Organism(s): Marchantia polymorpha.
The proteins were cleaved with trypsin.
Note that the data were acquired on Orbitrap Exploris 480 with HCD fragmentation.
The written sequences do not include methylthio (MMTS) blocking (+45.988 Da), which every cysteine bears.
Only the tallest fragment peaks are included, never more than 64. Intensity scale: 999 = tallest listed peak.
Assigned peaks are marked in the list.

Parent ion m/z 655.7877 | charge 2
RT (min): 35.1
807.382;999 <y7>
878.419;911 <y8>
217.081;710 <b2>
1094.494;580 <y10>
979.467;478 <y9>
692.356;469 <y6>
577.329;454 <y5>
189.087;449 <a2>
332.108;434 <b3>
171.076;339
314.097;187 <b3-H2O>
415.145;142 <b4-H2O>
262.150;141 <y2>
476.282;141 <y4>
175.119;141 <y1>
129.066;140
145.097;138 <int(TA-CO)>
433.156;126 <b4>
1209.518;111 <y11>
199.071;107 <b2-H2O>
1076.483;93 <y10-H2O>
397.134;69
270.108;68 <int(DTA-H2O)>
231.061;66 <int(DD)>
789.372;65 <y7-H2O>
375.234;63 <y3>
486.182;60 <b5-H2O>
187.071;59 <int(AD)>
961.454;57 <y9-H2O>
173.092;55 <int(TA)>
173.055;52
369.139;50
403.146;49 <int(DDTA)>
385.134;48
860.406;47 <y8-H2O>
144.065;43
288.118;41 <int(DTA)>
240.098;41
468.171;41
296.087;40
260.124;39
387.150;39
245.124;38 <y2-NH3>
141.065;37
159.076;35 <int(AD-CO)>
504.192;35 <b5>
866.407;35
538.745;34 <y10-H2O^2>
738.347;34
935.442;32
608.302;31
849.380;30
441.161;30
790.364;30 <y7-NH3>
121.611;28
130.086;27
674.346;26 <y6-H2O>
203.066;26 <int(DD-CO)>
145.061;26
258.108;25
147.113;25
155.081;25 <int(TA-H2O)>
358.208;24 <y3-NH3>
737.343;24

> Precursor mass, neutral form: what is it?
1309.561 Da. Working: subtract the proton mass 1.00728 from the m/z, then multiply by 2.

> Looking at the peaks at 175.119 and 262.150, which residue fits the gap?
The residue matching the gap of 87.031 is serine (S), residue mass 87.032.

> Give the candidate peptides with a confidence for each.
1) TDDTADDTTLSR (confidence 99%)

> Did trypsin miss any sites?
None.

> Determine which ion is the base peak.
m/z 807.382, ion y7, the last 7 residues (DDTTLSR), charge 1+.

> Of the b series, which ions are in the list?
b2, b3, b4 and b5.

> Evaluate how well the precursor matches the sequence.
With a calculated m/z of 655.7890, the error comes to -1.9 ppm.